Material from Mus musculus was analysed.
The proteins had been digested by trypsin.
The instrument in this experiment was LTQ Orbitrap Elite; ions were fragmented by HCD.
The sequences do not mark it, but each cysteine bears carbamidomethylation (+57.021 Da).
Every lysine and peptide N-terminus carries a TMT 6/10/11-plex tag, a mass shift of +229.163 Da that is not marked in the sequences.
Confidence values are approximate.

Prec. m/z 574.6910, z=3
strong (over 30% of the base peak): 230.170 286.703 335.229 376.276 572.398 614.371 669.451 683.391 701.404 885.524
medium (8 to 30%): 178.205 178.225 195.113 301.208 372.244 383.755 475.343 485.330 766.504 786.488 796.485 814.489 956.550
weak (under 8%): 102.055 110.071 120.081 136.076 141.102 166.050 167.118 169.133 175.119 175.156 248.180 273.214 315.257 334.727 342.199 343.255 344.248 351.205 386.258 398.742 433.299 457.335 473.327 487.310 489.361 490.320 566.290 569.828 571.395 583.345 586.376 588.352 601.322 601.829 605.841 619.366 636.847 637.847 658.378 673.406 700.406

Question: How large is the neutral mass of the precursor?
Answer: It comes to 1721.051 Da, via (m/z − 1.00728) × 3.

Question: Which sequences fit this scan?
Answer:
  AALESIAAPPPVK	very high, 99%

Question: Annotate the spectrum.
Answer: b5 at 701.404 | y3 at 572.398 | y4++ at 335.229 | y4 at 669.451 | y1 at 376.276 | b4 at 614.371 | b5-H2O at 683.391 | tag ion at 230.170 | y3++ at 286.703 | b7 at 885.524 | y5 at 766.504 | b6 at 814.489 | b3 at 485.330 | b2 at 372.244 | y2 at 475.343 | y5++ at 383.755 | b6-H2O at 796.485 | b1 at 301.208 | a6 at 786.488 | PP internal at 195.113 | a5 at 673.406 | a4 at 586.376 | a2 at 344.248 | PP-CO internal at 167.118 | a3 at 457.335 | y10++ at 619.366 | E immonium at 102.055 | a1 at 273.214

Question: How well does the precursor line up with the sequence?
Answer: Compared with the calculated m/z (574.6904), the error amounts to +1.1 ppm.